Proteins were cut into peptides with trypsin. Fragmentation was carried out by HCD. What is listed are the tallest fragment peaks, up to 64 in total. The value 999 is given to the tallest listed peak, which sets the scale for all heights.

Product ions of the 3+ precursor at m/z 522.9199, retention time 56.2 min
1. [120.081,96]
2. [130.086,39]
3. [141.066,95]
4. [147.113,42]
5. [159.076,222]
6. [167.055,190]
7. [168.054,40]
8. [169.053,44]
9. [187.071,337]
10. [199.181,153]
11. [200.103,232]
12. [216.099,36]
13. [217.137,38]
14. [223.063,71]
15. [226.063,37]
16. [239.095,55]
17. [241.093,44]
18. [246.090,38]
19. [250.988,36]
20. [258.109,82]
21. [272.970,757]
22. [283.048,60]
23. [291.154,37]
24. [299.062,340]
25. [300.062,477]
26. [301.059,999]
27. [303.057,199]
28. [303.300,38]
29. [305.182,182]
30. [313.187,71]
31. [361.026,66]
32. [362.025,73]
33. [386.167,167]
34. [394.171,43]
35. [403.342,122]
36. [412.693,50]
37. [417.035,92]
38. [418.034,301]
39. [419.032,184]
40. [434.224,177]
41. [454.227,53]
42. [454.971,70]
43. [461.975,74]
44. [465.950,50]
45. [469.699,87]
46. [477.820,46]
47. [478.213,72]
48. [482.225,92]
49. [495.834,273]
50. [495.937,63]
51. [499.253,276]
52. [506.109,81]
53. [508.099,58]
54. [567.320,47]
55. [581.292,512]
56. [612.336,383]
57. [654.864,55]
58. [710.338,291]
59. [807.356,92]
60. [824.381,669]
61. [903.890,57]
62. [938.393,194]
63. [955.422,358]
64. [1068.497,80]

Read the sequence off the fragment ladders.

The precursor sits at m/z 522.9199 with charge 3+, so the neutral mass is 1565.738 Da.

y series, C-terminal residue first, counted from water plus a proton (19.018):
y1 147.113: +128.095 = K
y3 305.182: +158.069 = a gap that could be A + S, or G + T
y4 434.224: +129.042 = E
y5 581.292: +147.068 = F
y6 710.338: +129.046 = E
y7 824.381: +114.043 = N
y8 955.422: +131.041 = M
y9 1068.497: +113.075 = L/I
Mass difference, last y ion to MH+: 498.25 = a gap that this step does not resolve

Reading from the N-terminal end, the b series starts at a proton (1.007):
b(n) 187.071: +186.064 = a gap that could be W, or A + D, or E + G
b(n) 258.109: +71.038 = A
b(n) 386.167: +128.058 = Q
b(n) 499.253: +113.086 = L/I
b(n) 612.336: +113.083 = L/I

These singly charged ions give only part of the sequence: <gap 186.064>AQLLMNEFE<gap 158.069>K. L is written for L/I.

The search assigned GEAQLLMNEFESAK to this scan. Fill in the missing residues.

The gap of 186.064 is GE, calculated 186.064.
The gap of 158.069 is SA, calculated 158.069.
Its calculated mass is 1565.740 Da, and the precursor gives 1565.738.

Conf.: very strong
Peaks accounted for: [(147.113, "y(1)"), (305.182, "y(3)"), (434.224, "y(4)"), (581.292, "y(5)"), (291.154, "y(5)^2+"), (710.338, "y(6)"), (824.381, "y(7)"), (412.693, "y(7)^2+"), (955.422, "y(8)"), (478.213, "y(8)^2+"), (1068.497, "y(9)"), (187.071, "b(2)"), (258.109, "b(3)"), (386.167, "b(4)"), (499.253, "b(5)"), (612.336, "b(6)"), (130.086, "y(1)-NH3"), (807.356, "y(7)-NH3"), (938.393, "y(8)-NH3"), (469.699, "y(8)-NH3^2+"), (482.225, "b(5)-NH3"), (159.076, "a(2)"), (200.103, "AQ internal"), (246.090, "MN internal"), (313.187, "AQL internal"), (120.081, "imm. F")]